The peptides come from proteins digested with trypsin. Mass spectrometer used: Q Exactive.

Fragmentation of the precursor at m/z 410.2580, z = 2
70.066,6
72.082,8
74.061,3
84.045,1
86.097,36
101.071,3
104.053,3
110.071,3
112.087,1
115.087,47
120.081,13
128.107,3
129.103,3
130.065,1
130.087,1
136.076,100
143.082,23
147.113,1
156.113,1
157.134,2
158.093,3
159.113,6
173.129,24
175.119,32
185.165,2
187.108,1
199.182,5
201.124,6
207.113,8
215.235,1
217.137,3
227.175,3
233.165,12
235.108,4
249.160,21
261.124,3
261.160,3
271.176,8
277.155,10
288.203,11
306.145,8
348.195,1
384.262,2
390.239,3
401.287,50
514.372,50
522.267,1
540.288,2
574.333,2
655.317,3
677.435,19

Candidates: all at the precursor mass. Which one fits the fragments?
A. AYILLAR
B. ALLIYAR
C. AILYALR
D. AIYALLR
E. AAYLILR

Answer: E

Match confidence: very strong, 99%
Ion assignments:
86.097,imm(L/I)
112.087,imm(R-NH3)
115.087,a2
136.076,imm(Y)
143.082,b2
158.093,y1-NH3
175.119,y1
199.182,int. LI-CO
207.113,int. AY-CO
227.175,int. LI
235.108,int. AY
249.160,int. YL-CO
271.176,y2-NH3
277.155,int. YL
288.203,y2
306.145,b3
348.195,int. AYL
384.262,y3-NH3
390.239,int. YLI
401.287,y3
514.372,y4
677.435,y5